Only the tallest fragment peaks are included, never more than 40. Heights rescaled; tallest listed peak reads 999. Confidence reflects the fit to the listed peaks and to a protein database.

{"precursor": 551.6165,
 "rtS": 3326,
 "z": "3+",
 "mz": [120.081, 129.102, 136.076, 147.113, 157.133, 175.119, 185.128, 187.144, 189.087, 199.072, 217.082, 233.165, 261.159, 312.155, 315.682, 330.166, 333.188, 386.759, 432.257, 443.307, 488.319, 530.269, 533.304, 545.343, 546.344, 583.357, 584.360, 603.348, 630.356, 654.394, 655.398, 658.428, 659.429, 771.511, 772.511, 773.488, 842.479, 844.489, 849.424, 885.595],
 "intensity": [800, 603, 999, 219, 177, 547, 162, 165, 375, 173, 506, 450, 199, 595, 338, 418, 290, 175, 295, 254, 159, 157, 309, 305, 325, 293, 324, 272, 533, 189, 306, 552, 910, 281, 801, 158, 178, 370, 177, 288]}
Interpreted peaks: 175.119 y1, 333.188 y3, 432.257 y4, 533.304 y5, 630.356 y6, 315.682 y6++, 136.076 immonium Y
Putative peptide: YSLKEALCDPTVASR, fairly high
Calculated monoisotopic mass: 1651.8240 Da; Mass error: +2.2 ppm; Protein match: Protein pelota homolog (PELO, Q9BRX2); Residues the ladder does not order: Y1-D9, A13-S14

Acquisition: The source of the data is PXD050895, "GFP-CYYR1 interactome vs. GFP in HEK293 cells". The biological source of the sample is Homo sapiens. Sample details: strain: HEK293; material: cell lysate; extract: GFP-Trap affinity pull-down. The protease here was trypsin. Acquisition details: instrument Q Exactive HF-X, fragmentation HCD.